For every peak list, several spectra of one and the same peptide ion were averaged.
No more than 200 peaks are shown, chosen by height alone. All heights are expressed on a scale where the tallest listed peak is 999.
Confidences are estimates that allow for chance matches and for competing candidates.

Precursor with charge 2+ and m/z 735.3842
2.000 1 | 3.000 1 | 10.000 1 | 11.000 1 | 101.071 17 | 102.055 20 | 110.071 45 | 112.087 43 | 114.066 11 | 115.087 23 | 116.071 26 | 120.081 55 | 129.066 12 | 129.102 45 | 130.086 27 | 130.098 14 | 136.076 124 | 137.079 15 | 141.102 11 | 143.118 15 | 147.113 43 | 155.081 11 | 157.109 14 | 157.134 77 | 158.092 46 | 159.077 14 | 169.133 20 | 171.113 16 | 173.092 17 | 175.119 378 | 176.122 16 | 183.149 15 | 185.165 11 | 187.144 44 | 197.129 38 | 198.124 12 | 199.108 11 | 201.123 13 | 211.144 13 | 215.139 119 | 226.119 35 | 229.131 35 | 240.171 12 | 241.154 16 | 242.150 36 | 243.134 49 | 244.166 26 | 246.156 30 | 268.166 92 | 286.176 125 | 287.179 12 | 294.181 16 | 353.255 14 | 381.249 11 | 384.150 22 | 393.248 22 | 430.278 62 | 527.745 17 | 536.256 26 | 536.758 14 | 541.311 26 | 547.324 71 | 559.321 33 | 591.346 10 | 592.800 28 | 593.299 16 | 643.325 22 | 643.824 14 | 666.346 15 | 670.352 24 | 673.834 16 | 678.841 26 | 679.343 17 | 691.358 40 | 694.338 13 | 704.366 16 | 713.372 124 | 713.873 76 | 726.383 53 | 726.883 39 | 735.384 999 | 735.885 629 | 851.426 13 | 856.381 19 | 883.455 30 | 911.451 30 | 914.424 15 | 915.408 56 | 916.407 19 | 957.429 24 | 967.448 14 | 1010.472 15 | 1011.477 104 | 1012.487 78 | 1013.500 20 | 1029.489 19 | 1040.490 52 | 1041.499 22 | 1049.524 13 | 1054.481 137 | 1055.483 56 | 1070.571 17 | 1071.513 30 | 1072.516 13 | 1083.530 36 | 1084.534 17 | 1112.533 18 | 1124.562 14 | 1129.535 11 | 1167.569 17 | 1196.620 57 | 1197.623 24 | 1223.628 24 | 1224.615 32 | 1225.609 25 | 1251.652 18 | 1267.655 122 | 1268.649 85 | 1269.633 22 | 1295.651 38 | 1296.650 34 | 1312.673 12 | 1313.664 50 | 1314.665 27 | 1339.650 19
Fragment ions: 175.119 [y1] | 246.156 [y2] | 430.278 [y4] | 559.321 [y5] | 1071.513 [y9] | 536.256 [y9 2+] | 592.800 [y10 2+] | 643.325 [y11 2+] | 678.841 [y12 2+] | 286.176 [b3] | 911.451 [b8] | 1040.490 [b9] | 1224.615 [b11] | 1295.651 [b12] | 157.109 [y1-H2O] | 158.092 [y1-NH3] | 229.131 [y2-NH3] | 541.311 [y5-H2O] | 856.381 [y7-NH3] | 957.429 [y8-NH3] | 1054.481 [y9-NH3] | 527.745 [y9-NH3 2+] | 1167.569 [y10-NH3] | 1339.650 [y12-NH3] | 268.166 [b3-H2O] | 381.249 [b4-H2O] | 157.134 [a2] | 883.455 [a8] | 1012.487 [a9] | 1196.620 [a11] | 1267.655 [a12] | 726.383 [precursor-H2O 2+] | 735.384 [precursor 2+] | 155.081 [internal AT-H2O] | 171.113 [internal PT-CO] | 173.092 [internal AT] | 183.149 [internal LP-CO] | 187.144 [internal TL-CO] | 197.129 [internal TL-H2O] | 199.108 [internal PT] | 211.144 [internal LP] | 215.139 [internal TL] | 102.055 [immonium E] | 112.087 [immonium R-NH3] | 136.076 [immonium Y] | 137.079 [immonium Y isotope] | 176.122 [y1 isotope] | 287.179 [b3 isotope] | 536.758 [y9 2+ isotope] | 593.299 [y10 2+ isotope] | 643.824 [y11 2+ isotope] | 679.343 [y12 2+ isotope] | 726.883 [precursor-H2O 2+ isotope] | 735.885 [precursor 2+ isotope] | 1013.500 [a9 isotope] | 1041.499 [b9 isotope] | 1055.483 [y9-NH3 isotope] | 1072.516 [y9 isotope] | 1197.623 [a11 isotope] | 1225.609 [b11 isotope] | 1268.649 [a12 isotope] | 1269.633 [a12 2nd isotope] | 1296.650 [b12 isotope]
Peptide call: LATLPTYEEAIAR plus a sodium ion in place of a proton (+21.982 Da), site not determined - confident, 99%
Protein match: Large ribosomal subunit protein uL10 (rplJ, P0A7J3); Position in protein: 126-138; Species: Escherichia coli

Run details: Sample organism: Escherichia coli. Fragment ions were generated by HCD.